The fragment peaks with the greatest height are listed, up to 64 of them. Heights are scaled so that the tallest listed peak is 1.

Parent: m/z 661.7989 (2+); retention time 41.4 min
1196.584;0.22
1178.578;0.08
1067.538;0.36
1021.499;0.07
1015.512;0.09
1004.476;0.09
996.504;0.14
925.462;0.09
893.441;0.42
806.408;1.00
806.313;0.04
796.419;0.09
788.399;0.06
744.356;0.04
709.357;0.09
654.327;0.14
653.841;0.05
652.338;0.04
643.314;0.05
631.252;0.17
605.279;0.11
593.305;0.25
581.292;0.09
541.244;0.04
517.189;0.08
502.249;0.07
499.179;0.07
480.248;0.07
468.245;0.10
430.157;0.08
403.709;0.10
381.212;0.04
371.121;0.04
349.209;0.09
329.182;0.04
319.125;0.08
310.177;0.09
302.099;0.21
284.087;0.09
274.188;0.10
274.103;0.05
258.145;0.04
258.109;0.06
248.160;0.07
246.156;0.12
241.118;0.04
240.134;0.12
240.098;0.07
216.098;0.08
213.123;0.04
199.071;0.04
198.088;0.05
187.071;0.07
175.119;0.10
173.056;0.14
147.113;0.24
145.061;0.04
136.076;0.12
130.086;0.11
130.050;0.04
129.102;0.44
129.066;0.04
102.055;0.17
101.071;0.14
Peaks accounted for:
147.113: y1 +K
248.160: y2 +T
349.209: y3 +T
480.248: y4 +M
581.292: y5 +T
652.338: y6 +A
709.357: y7 +G
806.408: y8 +P
403.709: y8++
893.441: y9 +S
1021.499: y10 +Q
173.056: b2 +DG
302.099: b3 +E
430.157: b4 +Q
517.189: b5 +S
129.102: y1-H2O
130.086: y1-NH3
788.399: y8-H2O
1004.476: y10-NH3
502.249: y10-H2O++
284.087: b3-H2O
499.179: b5-H2O
145.061: a2
274.103: a3
129.066: int. GA
187.071: int. GE
198.088: int. QS-H2O
216.098: int. QS
240.098: int. EQ-H2O
258.109: int. EQ
101.071: immonium Q
102.055: immonium E
First choice: DGEQSPGATMTTK (prob. 0.99)
Modifications: none
Monoisotopic mass: 1321.5820 Da
Error: +0.9 ppm
Matched intensity: 59%
Backbone bonds with an ion: 11 of 12
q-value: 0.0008

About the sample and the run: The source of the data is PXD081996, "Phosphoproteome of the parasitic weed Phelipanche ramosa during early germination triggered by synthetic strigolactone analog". The study examines protein phosphorylation changes in conditioned seeds of the root parasitic weed branched broomrape during early germination induced by the synthetic strigolactone analog rac-GR24. Conditioned seeds were treated with GR24 or water for 30 min and 6 h, and peptides before and after phosphopeptide enrichment were profiled. Only one run is deposited here. Experimental condition: organism: Phelipanche ramosa; material: seeds. Protein digestion was performed with trypsin. For these measurements the instrument was Orbitrap Exploris 240 and fragmentation was done by HCD.